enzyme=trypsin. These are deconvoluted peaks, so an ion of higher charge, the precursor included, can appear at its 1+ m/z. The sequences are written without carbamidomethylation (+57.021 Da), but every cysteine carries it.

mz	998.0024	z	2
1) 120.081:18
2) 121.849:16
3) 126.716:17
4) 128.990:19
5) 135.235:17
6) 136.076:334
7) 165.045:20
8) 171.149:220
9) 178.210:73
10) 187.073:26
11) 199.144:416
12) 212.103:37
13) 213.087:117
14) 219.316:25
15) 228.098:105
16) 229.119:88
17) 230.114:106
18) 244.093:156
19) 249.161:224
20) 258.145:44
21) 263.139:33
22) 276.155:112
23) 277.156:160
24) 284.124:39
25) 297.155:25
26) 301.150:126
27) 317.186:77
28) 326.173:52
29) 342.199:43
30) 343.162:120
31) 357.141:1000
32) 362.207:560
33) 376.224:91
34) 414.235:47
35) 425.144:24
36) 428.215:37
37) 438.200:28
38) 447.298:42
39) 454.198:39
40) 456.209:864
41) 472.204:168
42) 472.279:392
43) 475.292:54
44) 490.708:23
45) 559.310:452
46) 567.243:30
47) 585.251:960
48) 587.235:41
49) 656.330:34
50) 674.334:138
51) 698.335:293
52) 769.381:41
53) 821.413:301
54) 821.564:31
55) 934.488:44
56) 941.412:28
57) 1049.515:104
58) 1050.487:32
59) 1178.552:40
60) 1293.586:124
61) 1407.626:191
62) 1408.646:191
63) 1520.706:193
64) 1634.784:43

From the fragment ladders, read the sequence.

The precursor ion at m/z 998.0024 carries charge 2+, so its neutral mass is 1993.990 Da.

Starting from water plus a proton (19.018), the y series reads from the C-terminus:
y2 276.155: +257.137 = a gap, perhaps E + K, or R + T
y4 472.279: +196.124 = a gap, perhaps P + V
y5 559.310: +87.031 = S
y6 674.334: +115.024 = D
y8 934.488: +260.154 = a gap, perhaps F + L/I
y9 1049.515: +115.027 = D
y10 1178.552: +129.037 = E
y11 1293.586: +115.034 = D
y12 1407.626: +114.040 = N
y13 1520.706: +113.080 = L/I
Last y -> MH+ (whole peptide): 474.29 = a gap, not read here

b ladder from the N-terminus, baseline proton = 1.007:
b2 199.144: +198.137 = a gap consistent with V + V
b3 362.207: +163.063 = Y
b4 475.292: +113.085 = L/I

What the steps support is <gap 198.137>YLLNDED<gap 260.154>DS<gap 196.124><gap 257.137>; they leave the rest open. Read L as L or I.

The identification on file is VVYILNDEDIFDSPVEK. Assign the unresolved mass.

- VV: calculated 198.137, observed 198.137
- IF: calculated 260.152, observed 260.154
- PV: calculated 196.121, observed 196.124
- EK: calculated 257.138, observed 257.137
Whole peptide: calculated 1993.988 Da, measured 1993.990.

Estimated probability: 99%
Peak labels: {"immonium F": 120.081, "immonium Y": 136.076, "a2": 171.149, "b2": 199.144, "y2-H2O": 258.145, "y2": 276.155, "PVE internal": 326.173, "LND internal": 343.162, "b3": 362.207, "VYI internal": 376.224, "a4": 447.298, "LNDE internal": 472.204, "y4": 472.279, "b4": 475.292, "y5": 559.310, "y6-H2O": 656.330, "y6": 674.334, "y8": 934.488, "y9": 1049.515, "y10": 1178.552, "y11": 1293.586, "y12": 1407.626, "y13": 1520.706}